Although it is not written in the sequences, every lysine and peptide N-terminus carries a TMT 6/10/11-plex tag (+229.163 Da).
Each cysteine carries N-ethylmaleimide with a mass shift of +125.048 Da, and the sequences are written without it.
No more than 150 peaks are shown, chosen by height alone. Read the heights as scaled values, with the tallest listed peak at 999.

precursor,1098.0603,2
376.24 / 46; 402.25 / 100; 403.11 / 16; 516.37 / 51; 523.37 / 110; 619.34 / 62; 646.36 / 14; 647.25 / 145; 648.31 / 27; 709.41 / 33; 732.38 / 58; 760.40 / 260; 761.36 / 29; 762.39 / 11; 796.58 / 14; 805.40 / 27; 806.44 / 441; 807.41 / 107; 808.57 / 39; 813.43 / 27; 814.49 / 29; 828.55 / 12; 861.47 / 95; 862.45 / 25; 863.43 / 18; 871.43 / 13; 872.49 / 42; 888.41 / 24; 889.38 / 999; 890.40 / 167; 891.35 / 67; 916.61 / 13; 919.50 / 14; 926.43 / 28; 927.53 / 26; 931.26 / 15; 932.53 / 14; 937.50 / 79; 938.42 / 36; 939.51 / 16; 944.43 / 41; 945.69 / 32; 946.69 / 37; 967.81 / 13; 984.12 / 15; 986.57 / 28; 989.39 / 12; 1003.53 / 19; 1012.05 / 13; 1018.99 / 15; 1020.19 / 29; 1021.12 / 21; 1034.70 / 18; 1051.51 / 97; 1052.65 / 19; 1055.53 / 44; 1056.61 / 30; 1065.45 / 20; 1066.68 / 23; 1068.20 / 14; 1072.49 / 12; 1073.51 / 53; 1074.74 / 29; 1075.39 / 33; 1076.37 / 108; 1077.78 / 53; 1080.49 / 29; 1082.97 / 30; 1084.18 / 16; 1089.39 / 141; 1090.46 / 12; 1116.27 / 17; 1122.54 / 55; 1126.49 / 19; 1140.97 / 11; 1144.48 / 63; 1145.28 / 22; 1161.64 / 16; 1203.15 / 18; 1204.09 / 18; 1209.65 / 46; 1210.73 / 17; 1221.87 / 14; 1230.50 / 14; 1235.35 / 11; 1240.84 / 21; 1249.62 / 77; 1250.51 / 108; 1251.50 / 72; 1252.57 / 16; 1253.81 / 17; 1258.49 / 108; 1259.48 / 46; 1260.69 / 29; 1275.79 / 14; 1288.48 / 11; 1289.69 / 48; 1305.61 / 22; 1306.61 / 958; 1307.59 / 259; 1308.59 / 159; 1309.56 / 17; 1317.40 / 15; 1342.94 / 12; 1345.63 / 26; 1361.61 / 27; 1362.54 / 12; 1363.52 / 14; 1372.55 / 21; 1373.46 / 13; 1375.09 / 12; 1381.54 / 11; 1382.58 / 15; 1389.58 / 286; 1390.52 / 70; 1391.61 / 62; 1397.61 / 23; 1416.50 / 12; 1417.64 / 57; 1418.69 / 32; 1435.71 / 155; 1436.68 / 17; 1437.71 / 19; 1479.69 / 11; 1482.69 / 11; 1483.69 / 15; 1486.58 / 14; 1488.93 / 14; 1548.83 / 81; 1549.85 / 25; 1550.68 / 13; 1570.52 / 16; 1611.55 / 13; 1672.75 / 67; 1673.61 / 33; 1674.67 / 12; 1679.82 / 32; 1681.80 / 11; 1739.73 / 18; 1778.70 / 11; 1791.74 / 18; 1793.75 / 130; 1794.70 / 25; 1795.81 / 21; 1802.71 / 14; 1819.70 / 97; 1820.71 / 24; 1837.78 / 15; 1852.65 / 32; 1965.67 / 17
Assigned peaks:
- 376.24: y1 +K
- 523.37: y2 +F
- 709.41: y3 +W
- 806.44: y4 +P
- 937.50: y5 +M
- 1051.51: y6 +N
- 1122.54: y7 +A
- 1209.65: y8 +S
- 1306.61: y9 +P
- 1435.71: y10 +E
- 1548.83: y11 +L
- 1679.82: y12 +M
- 1793.75: y13 +N
- 402.25: b2 +GD
- 516.37: b3 +N
- 647.25: b4 +M
- 760.40: b5 +L
- 889.38: b6 +E
- 986.57: b7 +P
- 1073.51: b8 +S
- 1144.48: b9 +A
- 1258.49: b10 +N
- 1389.58: b11 +M
- 1672.75: b13 +PW
- 1819.70: b14 +F
- 1289.69: y9-NH3
- 1417.64: y10-H2O
- 872.49: b6-NH3
- 1055.53: b8-H2O
- 1372.55: b11-NH3
- 619.34: a4
- 732.38: a5
- 861.47: a6
- 1361.61: a11
- 403.11: b2 iso1
- 648.31: b4 iso1
- 761.36: b5 iso1
- 807.41: y4 iso1
- 890.40: b6 iso1
- 938.42: y5 iso1
- 1052.65: y6 iso1
- 1056.61: b8-H2O iso1
- 1145.28: b9 iso1
- 1210.73: y8 iso1
- 1259.48: b10 iso1
- 1307.59: y9 iso1
- 1373.46: b11-NH3 iso1
- 1390.52: b11 iso1
- 1436.68: y10 iso1
- 1549.85: y11 iso1
- 1673.61: b13 iso1
- 1794.70: y13 iso1
- 1820.71: b14 iso1
Proposed peptides:
#1 GDNMLEPSANMPWFK | 99%
Monoisotopic mass: 2194.0957 Da | Precursor error: +4.7 ppm | Intensity explained: 71% | From protein: Elongation factor 1-alpha 1 (Eef1a1, P10126) | Taxon: Mus musculus | Peptide ends: one end was not made by the enzyme

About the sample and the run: The specimen is from Mus musculus. Enzymatic digestion was performed using trypsin. Precursors were fragmented using CID; instrument: LTQ Orbitrap Velos. The fragment scans are low resolution (about ±0.5 m/z).